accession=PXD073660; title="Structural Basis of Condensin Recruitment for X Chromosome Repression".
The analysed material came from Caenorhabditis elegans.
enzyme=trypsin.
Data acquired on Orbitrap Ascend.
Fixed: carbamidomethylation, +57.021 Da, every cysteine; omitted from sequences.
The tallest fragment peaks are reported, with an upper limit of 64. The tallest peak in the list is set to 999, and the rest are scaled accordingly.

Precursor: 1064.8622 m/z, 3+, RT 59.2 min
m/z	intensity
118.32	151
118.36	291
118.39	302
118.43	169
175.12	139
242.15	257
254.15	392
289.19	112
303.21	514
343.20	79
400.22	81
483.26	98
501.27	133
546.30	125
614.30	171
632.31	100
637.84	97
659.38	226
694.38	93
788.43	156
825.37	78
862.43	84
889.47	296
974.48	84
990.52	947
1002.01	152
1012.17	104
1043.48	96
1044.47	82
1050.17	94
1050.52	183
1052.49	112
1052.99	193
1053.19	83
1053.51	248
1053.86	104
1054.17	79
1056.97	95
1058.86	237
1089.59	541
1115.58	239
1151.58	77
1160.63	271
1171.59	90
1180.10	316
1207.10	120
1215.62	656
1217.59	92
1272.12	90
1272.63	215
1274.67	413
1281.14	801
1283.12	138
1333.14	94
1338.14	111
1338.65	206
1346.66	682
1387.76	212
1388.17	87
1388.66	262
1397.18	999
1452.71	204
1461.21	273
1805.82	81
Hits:
  GTLQTMMAENIRDNTELNAVTTELQDRK: confident, 99%
Modified residues: none; Formula: C130H222N40O49S2; Monoisotopic mass: 3191.5551 Da; Explained intensity: 81%; Cleavages seen: 21 of 27; Taxon: Caenorhabditis elegans; Stretches of unproven order: G1-T2, N10-I11, D13-E16, R27-K28
Fragment matches:
  242.15 int. LQ
  254.15 b3-H2O
  303.21 y2
  343.20 int. TLQ
  400.22 b4
  483.26 b5-H2O
  501.27 b5
  546.30 y4
  614.30 b6-H2O
  632.31 b6
  637.84 y11++
  659.38 y5
  694.38 y12++
  788.43 y6
  889.47 y7
  974.48 y25+++
  990.52 y8
  1002.01 y17++
  1012.17 y26+++
  1043.48 b19-H2O++
  1052.49 b19++
  1052.99 b19++ M+1
  1058.86 precursor-H2O+++
  1089.59 y9
  1115.58 y19++
  1160.63 y10
  1171.59 y20-NH3++
  1180.10 y20++
  1207.10 y21-NH3++
  1215.62 y21++
  1272.12 y22-H2O++
  1272.63 y22-NH3++
  1274.67 y11
  1281.14 y22++
  1338.14 y23-NH3++
  1338.65 y23-NH3++ M+1
  1346.66 b12
  1387.76 y12
  1388.17 b25++
  1388.66 y24-NH3++
  1397.18 y24++
  1452.71 y25-NH3++
  1461.21 y25++
  1805.82 b16